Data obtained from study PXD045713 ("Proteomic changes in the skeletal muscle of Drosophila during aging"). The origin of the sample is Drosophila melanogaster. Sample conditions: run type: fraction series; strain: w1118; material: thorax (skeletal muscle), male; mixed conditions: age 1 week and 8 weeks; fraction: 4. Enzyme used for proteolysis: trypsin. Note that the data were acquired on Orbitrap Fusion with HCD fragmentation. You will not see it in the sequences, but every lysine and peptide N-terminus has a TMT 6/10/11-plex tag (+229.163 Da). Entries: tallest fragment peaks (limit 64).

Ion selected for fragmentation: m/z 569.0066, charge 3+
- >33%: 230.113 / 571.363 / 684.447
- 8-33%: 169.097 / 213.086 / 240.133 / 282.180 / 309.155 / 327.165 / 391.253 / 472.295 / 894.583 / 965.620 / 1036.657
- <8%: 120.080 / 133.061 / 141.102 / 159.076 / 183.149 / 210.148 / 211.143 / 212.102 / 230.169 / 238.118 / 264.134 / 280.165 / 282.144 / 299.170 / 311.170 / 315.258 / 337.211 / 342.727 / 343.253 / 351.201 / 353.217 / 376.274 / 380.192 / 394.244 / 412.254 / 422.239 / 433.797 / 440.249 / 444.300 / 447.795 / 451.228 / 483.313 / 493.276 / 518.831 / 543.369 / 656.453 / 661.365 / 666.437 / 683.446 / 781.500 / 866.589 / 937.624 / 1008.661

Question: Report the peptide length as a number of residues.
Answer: Number of residues: 15.

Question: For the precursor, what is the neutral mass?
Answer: In daltons, 1703.998, from (m/z − 1.00728) × 3.

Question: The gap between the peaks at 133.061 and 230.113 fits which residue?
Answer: Here the gap is 97.052, a match for proline (P) with its residue mass of 97.053.

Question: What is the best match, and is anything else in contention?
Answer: LEVLPLAAPAASIPN
Match probability: 0.99

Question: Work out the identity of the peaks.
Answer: 133.061: y1, 141.102: int AP-CO, 159.076: int AS, 169.097: int AP, 183.149: int LP-CO, 211.143: int LP, 212.102: y2-H2O, 213.086: y2-NH3, 230.113: y2, 230.169: tag ion, 240.133: int AAP, 282.180: int PLA, 311.170: int AAPA, 315.258: a1, 327.165: int PAAS, 343.253: b1, 353.217: int PLAA, 440.249: int PAASI, 444.300: a2, 472.295: b2, 543.369: a3, 571.363: b3, 656.453: a4, 666.437: b4-H2O, 684.447: b4, 781.500: b5, 866.589: a6, 894.583: b6, 937.624: a7, 965.620: b7, 1008.661: a8, 1036.657: b8